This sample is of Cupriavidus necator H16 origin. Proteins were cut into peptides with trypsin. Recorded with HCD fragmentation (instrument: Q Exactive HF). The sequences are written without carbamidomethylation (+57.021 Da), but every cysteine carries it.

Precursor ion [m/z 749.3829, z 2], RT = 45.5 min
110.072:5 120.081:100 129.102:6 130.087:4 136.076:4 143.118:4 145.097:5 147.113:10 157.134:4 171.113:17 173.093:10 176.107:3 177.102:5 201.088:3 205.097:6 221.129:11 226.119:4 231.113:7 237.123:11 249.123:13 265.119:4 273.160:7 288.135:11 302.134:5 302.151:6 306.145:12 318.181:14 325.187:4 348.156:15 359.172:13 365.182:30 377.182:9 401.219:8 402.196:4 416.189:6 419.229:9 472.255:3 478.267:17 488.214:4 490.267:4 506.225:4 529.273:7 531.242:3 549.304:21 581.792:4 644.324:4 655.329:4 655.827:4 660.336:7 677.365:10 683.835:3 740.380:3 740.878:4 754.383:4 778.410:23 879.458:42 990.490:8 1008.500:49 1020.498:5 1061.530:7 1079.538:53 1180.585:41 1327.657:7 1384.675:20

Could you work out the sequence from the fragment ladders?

The neutral mass is 1496.751 Da for the 2+ precursor at m/z 749.3829.

With water plus a proton (19.018) as the starting point, the y ladder from the C-terminus reads:
y1 147.113: +128.095 = K
y? 365.182: +218.069 = a gap consistent with A + M(+15.99), or M + S
y? 478.267: +113.085 = L/I
y? 549.304: +71.037 = A
y? 677.365: +128.061 = Q
y? 778.410: +101.045 = T
y? 879.458: +101.048 = T
y? 1008.500: +129.042 = E
y? 1079.538: +71.038 = A
y? 1180.585: +101.047 = T
y? 1327.657: +147.072 = F
y? 1384.675: +57.018 = G
Beyond the last y ion, up to the whole peptide (MH+): 113.08 = L/I

The b-ion series, read from the N-terminus, with a start of 1.007 (one proton):
b2 171.113: +170.106 = a gap consistent with A + V, or G + L/I
b3 318.181: +147.068 = F
b4 419.229: +101.048 = T
b5 490.267: +71.038 = A
b? 1020.498: +530.231 = a gap that this step does not resolve
Last b ion to MH+ minus water: 459.25 = a gap that this step does not resolve

The steps fix LGFTAETTQAL(218.069 Da)K, where a mass stands for residues that they leave open. Any L could be I.

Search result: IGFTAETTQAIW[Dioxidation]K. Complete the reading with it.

218.069 = W[Dioxidation] (calculated 218.069)
Its calculated mass is 1496.751 Da, and the precursor gives 1496.751.

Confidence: 90%
Fragment annotation: {"y1 +K": 147.113, "y2 +W[Dioxidation]": 365.182, "y3 +I": 478.267, "y4 +A": 549.304, "y5 +Q": 677.365, "y6 +T": 778.410, "y7 +T": 879.458, "y8 +E": 1008.500, "y9 +A": 1079.538, "y10 +T": 1180.585, "y11 +F": 1327.657, "y12 +G": 1384.675, "b2 +IG": 171.113, "b3 +F": 318.181, "b4 +T": 419.229, "b5 +A": 490.267, "b10": 1020.498, "y1-H2O": 129.102, "y1-NH3": 130.087, "y2-NH3": 348.156, "y5-NH3": 660.336, "y8-H2O": 990.490, "y9-H2O": 1061.530, "y10-H2O 2+": 581.792, "y11-H2O 2+": 655.329, "y12-H2O 2+": 683.835, "b4-H2O": 401.219, "b5-H2O": 472.255, "a2": 143.118, "parent-H2O 2+": 740.380, "int. TA-CO": 145.097, "int. TA": 173.093, "int. GF-CO": 177.102, "int. AE": 201.088, "int. GF": 205.097, "int. FT-CO": 221.129, "int. FT-H2O": 231.113, "int. FT": 249.123, "int. GFT-H2O": 288.135, "int. TAE": 302.134, "int. GFT": 306.145, "int. GFTA": 377.182, "int. TTQA": 402.196, "F immonium": 120.081, "y11-H2O 2+ M+1": 655.827, "parent-H2O 2+ M+1": 740.878}